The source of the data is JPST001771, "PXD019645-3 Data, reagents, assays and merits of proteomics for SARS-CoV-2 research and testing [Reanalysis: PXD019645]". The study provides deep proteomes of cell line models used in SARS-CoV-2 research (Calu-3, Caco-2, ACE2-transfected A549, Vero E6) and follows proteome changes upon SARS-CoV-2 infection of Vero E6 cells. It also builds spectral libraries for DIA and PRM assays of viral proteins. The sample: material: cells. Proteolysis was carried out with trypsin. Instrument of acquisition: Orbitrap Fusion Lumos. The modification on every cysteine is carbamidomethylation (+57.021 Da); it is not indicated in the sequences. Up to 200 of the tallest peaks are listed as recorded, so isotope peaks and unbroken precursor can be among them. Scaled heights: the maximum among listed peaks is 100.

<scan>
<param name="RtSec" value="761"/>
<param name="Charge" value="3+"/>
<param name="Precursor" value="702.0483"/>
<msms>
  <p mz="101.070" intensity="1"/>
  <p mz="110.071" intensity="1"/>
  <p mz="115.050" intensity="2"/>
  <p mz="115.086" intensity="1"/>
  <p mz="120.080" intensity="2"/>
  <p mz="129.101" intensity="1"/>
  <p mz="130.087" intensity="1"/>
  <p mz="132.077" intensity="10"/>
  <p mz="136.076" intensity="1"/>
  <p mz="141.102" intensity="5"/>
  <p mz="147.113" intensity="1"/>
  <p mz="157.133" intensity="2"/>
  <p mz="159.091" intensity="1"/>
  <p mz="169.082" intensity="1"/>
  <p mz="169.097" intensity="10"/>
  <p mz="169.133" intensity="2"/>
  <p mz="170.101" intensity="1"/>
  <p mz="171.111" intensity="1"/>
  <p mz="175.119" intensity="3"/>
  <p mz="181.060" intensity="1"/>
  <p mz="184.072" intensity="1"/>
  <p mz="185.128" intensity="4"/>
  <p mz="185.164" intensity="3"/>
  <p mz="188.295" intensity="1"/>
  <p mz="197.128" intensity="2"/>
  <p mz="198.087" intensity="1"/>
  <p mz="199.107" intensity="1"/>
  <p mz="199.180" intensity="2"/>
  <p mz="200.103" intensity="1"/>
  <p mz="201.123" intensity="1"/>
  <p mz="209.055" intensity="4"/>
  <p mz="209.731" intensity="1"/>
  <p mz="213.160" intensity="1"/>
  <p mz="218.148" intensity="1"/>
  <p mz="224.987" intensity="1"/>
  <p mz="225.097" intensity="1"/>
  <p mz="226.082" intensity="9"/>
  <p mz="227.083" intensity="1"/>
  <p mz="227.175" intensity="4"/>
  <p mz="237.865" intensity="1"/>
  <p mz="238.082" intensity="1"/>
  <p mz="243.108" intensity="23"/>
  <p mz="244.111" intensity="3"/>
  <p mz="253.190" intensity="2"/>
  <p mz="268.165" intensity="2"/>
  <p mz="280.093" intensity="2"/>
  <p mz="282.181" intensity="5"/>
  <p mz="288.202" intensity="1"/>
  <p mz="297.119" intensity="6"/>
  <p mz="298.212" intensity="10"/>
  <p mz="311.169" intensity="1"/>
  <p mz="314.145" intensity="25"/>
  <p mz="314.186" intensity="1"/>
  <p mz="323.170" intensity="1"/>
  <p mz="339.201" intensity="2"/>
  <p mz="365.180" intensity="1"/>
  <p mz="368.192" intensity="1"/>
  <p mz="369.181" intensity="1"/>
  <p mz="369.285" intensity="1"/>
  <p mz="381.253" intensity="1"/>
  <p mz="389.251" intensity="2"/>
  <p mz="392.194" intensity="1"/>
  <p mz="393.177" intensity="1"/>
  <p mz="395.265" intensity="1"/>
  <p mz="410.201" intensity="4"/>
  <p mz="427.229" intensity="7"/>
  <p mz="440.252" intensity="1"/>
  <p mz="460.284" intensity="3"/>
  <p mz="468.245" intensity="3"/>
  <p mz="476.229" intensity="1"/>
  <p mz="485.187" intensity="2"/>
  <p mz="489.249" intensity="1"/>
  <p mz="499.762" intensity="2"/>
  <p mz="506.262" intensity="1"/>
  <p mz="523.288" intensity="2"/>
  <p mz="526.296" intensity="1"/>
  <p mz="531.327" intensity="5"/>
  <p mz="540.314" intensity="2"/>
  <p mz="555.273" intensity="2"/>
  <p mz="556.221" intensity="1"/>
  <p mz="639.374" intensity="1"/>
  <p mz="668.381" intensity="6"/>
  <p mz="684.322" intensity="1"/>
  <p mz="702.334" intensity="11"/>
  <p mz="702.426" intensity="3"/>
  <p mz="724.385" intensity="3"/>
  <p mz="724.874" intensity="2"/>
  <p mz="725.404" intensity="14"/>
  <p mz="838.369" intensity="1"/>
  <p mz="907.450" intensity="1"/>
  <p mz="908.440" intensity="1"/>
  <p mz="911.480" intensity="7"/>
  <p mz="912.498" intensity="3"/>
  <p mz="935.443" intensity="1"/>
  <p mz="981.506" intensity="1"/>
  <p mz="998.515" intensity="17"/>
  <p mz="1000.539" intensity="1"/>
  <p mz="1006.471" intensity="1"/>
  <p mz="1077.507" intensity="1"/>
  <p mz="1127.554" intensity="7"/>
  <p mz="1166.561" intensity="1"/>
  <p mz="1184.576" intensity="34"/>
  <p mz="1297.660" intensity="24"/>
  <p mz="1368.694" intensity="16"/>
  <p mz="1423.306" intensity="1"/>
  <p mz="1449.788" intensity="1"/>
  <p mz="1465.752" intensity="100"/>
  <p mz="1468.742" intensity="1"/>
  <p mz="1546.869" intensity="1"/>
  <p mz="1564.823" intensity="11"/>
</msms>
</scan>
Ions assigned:
| m/z | ion |
|---|---|
| 1465.752 | y14 |
| 1184.576 | y11 |
| 314.145 | b3 |
| 1297.660 | y12 |
| 243.108 | b2 |
| 998.515 | y9 |
| 1368.694 | y13 |
| 725.404 | y7 |
| 1564.823 | y15 |
| 169.097 | int. PA |
| 298.212 | int. ALL |
| 226.082 | b2-NH3 |
| 911.480 | y8 |
| 427.229 | b4 |
| 1127.554 | y10 |
| 297.119 | b3-NH3 |
| 668.381 | y6 |
| 531.327 | y5 |
| 282.181 | int. PAL |
| 141.102 | int. PA-CO |
| 185.128 | int. AL |
| 227.175 | int. LL |
| 410.201 | b4-NH3 |
| 468.245 | int. PALGE |
| 460.284 | y4 |
| 175.119 | y1 |
| 244.111 | b2 isotope |
| 185.164 | int. LV-CO |
| 199.180 | int. LL-CO |
| 540.314 | b5 |
| 555.273 | y10-H2O^2+ |
| 523.288 | b5-NH3 |
| 157.133 | int. AL-CO |
| 169.133 | int. VP-CO |
| 724.874 | y14-NH3^2+ |
| 268.165 | int. VPA |
| 389.251 | y3 |
| 499.762 | y9^2+ |
| 339.201 | int. PALG |
| 197.128 | int. VP |
| 213.160 | int. LV |
| 288.202 | y2 |
| 110.071 | imm. H |
| 159.091 | imm. W |
| 1166.561 | y11-H2O |
| 170.101 | int. PA isotope |
| 200.103 | int. QA |
| 171.111 | int. LG |
| 639.374 | b6 |
| 101.070 | imm. Q |
| 225.097 | b2-H2O |
| 227.083 | b2-NH3 isotope |
Peptide: NQALLVPALGESWGHAATIR (0.99)
Mods: none
Chemical formula: C94H150N28O27
Explained intensity: 83%